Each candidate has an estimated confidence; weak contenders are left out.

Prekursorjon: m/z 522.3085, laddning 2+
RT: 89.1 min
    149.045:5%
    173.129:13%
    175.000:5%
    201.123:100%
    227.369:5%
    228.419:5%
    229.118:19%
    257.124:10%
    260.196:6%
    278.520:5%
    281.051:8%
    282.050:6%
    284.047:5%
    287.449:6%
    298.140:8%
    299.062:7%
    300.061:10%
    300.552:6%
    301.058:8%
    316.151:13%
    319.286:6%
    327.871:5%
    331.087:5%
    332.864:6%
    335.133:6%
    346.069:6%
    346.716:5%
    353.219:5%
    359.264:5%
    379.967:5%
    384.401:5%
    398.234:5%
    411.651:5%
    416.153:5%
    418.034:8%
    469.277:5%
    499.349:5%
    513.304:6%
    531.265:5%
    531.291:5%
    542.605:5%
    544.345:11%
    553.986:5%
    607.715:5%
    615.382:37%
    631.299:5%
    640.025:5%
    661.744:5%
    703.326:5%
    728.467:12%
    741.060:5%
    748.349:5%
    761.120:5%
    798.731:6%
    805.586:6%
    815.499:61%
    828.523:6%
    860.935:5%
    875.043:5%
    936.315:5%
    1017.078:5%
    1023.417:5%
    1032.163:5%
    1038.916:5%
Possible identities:
1) DLSIANAVLK | very high
Chemical formula: C46H82N12O15; Calculated mass: 1042.6023 Da; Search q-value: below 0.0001; Source protein: FAS1 domain-containing protein (CHLRE_06g278170v5, A0A2K3DP33); Residues: 65-74; Organism: Chlamydomonas reinhardtii
Peaks accounted for:
    149.045:5% = none
    173.129:13% = none
    175.000:5% = none
    201.123:100% = a2
    227.369:5% = none
    228.419:5% = none
    229.118:19% = b2
    257.124:10% = internal ANA
    260.196:6% = y2
    278.520:5% = none
    281.051:8% = none
    282.050:6% = none
    284.047:5% = none
    287.449:6% = none
    298.140:8% = b3-H2O
    299.062:7% = none
    300.061:10% = none
    300.552:6% = none
    301.058:8% = none
    316.151:13% = b3
    319.286:6% = none
    327.871:5% = none
    331.087:5% = none
    332.864:6% = none
    335.133:6% = none
    346.069:6% = none
    346.716:5% = none
    353.219:5% = none
    359.264:5% = y3
    379.967:5% = none
    384.401:5% = none
    398.234:5% = none
    411.651:5% = none
    416.153:5% = none
    418.034:8% = none
    469.277:5% = none
    499.349:5% = none
    513.304:6% = p-H2O(2+)
    531.265:5% = none
    531.291:5% = none
    542.605:5% = none
    544.345:11% = y5
    553.986:5% = none
    607.715:5% = none
    615.382:37% = y6
    631.299:5% = none
    640.025:5% = none
    661.744:5% = none
    703.326:5% = none
    728.467:12% = y7
    741.060:5% = none
    748.349:5% = none
    761.120:5% = none
    798.731:6% = none
    805.586:6% = none
    815.499:61% = y8
    828.523:6% = none
    860.935:5% = none
    875.043:5% = none
    936.315:5% = none
    1017.078:5% = none
    1023.417:5% = none
    1032.163:5% = none
    1038.916:5% = none

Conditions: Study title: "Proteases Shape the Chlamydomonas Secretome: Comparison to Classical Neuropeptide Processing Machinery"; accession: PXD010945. In terms of species, the sample is from Chlamydomonas reinhardtii. Recorded for this sample: material: soluble secretome of mating gametes; extract: SDS-PAGE gel slice, tryptic digest. Cleavage enzyme: trypsin. The instrument was Orbitrap Fusion.